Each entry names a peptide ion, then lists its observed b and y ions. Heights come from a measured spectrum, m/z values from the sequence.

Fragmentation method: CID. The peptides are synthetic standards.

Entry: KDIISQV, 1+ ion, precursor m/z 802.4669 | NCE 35
244.129 ... 10 b2+
246.145 ... 2 y2+
333.177 ... 7 y3+
357.213 ... 20 b3+
446.261 ... 4 y4+
470.297 ... 60 b4+
557.329 ... 48 b5+
559.345 ... 7 y5+
674.372 ... 2 y6+
685.388 ... 100 b6+

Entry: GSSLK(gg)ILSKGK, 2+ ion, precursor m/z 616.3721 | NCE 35
204.134 ... 24 y2+
232.093 ... 2 b3+
332.229 ... 17 y3+
345.177 ... 3 b4+
407.245 ... 1 b7++
419.261 ... 81 y4+
444.287 ... 20 y7++
500.829 ... 35 y8++
514.809 ... 18 b9++
532.345 ... 85 y5+
543.319 ... 6 b10++
544.345 ... 97 y9++
587.315 ... 40 b5+
587.861 ... 56 y10++
645.429 ... 100 y6+
700.399 ... 43 b6+
813.483 ... 57 b7+
887.567 ... 57 y7+
900.515 ... 24 b8+
1000.651 ... 10 y8+
1028.610 ... 16 b9+
1085.631 ... 28 b10+
1087.683 ... 4 y9+

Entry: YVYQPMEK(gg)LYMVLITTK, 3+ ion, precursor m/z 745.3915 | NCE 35
248.160 ... 3 y2+
263.139 ... 16 b2+
288.192 ... 1 y5++
349.208 ... 11 y3+
403.246 ... 2 y7++
426.202 ... 9 b3+
462.292 ... 22 y4+
484.778 ... 7 y8++
541.320 ... 2 y9++
554.261 ... 24 b4+
575.376 ... 24 y5+
577.271 ... 3 b8++
633.813 ... 11 b9++
651.314 ... 7 b5+
662.389 ... 12 y10++
674.445 ... 32 y6+
715.345 ... 17 b10++
726.910 ... 18 y11++
780.865 ... 4 b11++
782.354 ... 5 b6+
792.430 ... 5 y12++
805.485 ... 40 y7+
830.399 ... 7 b12++
840.957 ... 80 y13++
886.941 ... 23 b13++
904.986 ... 14 y14++
911.397 ... 26 b7+
943.483 ... 10 b14++
968.549 ... 43 y8+
986.518 ... 100 y15++
994.007 ... 4 b15++
1036.052 ... 11 y16++
1044.531 ... 1 b16++
1081.633 ... 8 y9+
1153.535 ... 2 b8+
1266.619 ... 5 b9+
1429.682 ... 1 b10+
1680.906 ... 2 y13+

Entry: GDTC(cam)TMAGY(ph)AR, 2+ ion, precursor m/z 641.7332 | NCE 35
246.156 ... 13 y2+
274.103 ... 5 b3+
434.134 ... 6 b4+
489.186 ... 16 y3+
505.185 ... 16 y8++
535.182 ... 13 b5+
546.207 ... 100 y4+
555.709 ... 31 y9++
613.223 ... 10 y10++
617.244 ... 85 y5+
666.222 ... 29 b6+
737.259 ... 41 b7+
748.285 ... 40 y6+
794.281 ... 7 b8+
849.332 ... 33 y7+
1009.363 ... 6 y8+
1037.310 ... 17 b9+
1108.348 ... 4 b10+